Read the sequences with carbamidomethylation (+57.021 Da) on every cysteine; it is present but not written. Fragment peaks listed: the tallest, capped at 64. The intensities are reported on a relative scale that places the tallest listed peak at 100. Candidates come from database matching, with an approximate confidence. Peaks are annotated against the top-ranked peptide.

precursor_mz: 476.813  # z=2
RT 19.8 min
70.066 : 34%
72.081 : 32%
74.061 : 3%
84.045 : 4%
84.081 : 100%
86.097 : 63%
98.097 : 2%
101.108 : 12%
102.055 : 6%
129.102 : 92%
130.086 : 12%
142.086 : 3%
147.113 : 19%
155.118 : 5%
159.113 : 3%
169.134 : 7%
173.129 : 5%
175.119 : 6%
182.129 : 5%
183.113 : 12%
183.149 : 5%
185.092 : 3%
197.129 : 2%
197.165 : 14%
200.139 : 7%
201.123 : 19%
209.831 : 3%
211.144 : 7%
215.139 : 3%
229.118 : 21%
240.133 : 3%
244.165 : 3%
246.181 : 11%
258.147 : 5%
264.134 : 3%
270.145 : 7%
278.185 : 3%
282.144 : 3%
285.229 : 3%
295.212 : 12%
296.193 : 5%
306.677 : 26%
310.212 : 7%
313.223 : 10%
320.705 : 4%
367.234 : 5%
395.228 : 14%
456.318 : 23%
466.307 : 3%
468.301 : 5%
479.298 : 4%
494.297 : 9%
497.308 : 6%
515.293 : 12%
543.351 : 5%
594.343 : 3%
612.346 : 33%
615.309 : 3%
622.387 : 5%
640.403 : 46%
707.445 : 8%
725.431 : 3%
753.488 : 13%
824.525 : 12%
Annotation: 147.113 y1 +K; 246.181 y2 +V; 456.318 y4 +PI; 543.351 y5 +S; 640.403 y6 +P; 320.705 y6++; 753.488 y7 +L; 824.525 y8 +A; 200.139 b2 +KA; 313.223 b3 +L; 497.308 b5 +PS; 707.445 b7 +PI; 129.102 y1-H2O; 130.086 y1-NH3; 622.387 y6-H2O; 182.129 b2-H2O; 183.113 b2-NH3; 295.212 b3-H2O; 197.129 b4-NH3++; 479.298 b5-H2O; 101.108 a1; 285.229 a3; 468.301 precursor-NH3++; 183.149 LP-CO internal; 185.092 PS internal; 211.144 LP internal; 264.134 PSP-H2O internal; 282.144 PSP internal; 310.212 PIV internal; 395.228 LPSP internal; 494.297 PSPIV internal; 70.066 imm. P; 72.081 imm. V; 84.081 imm. K-NH3; 86.097 imm. L/I
Candidate: KALPSPIVK
Assignment confidence: secure, 99%
Other contenders: none
Molecular formula: C45H81N11O11; Calculated mass: 951.6117 Da; Explained intensity: 74%; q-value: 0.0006; Precursor neutral mass: 951.611 Da

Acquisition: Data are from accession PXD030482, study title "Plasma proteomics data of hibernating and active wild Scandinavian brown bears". In terms of species, the sample is from Ursus arctos arctos. Sample conditions: material: blood plasma (EDTA); extract: 50K MWCO filter permeate. The peptides result from digestion with trypsin. Precursors were fragmented using HCD; instrument: Q Exactive HF.